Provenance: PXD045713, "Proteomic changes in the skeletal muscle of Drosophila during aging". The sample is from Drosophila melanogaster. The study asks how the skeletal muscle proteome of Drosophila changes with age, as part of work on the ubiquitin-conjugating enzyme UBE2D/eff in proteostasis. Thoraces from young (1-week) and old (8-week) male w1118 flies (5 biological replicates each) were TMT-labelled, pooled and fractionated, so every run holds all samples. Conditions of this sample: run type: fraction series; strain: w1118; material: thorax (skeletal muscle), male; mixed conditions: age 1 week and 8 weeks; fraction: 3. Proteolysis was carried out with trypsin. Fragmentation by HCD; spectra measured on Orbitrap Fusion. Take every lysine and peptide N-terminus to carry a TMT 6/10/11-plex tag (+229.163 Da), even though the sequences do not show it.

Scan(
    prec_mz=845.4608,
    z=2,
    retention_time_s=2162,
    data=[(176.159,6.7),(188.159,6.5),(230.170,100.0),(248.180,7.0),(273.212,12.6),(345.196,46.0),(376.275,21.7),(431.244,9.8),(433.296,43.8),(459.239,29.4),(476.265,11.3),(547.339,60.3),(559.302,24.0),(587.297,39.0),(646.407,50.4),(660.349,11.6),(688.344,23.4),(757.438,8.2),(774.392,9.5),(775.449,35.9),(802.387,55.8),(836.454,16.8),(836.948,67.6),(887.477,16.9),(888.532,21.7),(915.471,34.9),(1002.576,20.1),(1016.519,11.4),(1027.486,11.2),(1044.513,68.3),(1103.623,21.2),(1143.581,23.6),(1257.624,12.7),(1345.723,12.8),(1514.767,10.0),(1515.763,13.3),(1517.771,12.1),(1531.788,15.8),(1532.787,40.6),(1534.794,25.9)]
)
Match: DNQTNLEVNGK
Assignment confidence: firm, 99%
Modified residues: only the fixed ones; Elemental formula: C65[13C]8H122N18[15N]2O25; Intensity explained: 85%; Backbone bonds with an ion: 10 of 10; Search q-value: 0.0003; Source protein: Huntingtin interacting protein 1 (Hip1, Q8MQJ8); Measured neutral mass: 1688.907 Da; Stretches of unproven order: none
Fragment ions: 376.28 (y1 +K) | 433.30 (y2 +G) | 547.34 (y3 +N) | 646.41 (y4 +V) | 775.45 (y5 +E) | 888.53 (y6 +L) | 1002.58 (y7 +N) | 1103.62 (y8 +T) | 1345.72 (y10 +NQ) | 345.20 (b1 +D) | 459.24 (b2 +N) | 587.30 (b3 +Q) | 688.34 (b4 +T) | 802.39 (b5 +N) | 915.47 (b6 +L) | 1044.51 (b7 +E) | 1143.58 (b8 +V) | 1257.62 (b9 +N) | 757.44 (y5-H2O) | 1027.49 (b7-NH3) | 431.24 (a2) | 559.30 (a3) | 660.35 (a4) | 774.39 (a5) | 887.48 (a6) | 1016.52 (a7) | 836.45 (prec-H2O²⁺) | 836.95 (prec-NH3²⁺) | 230.17 (cleaved tag)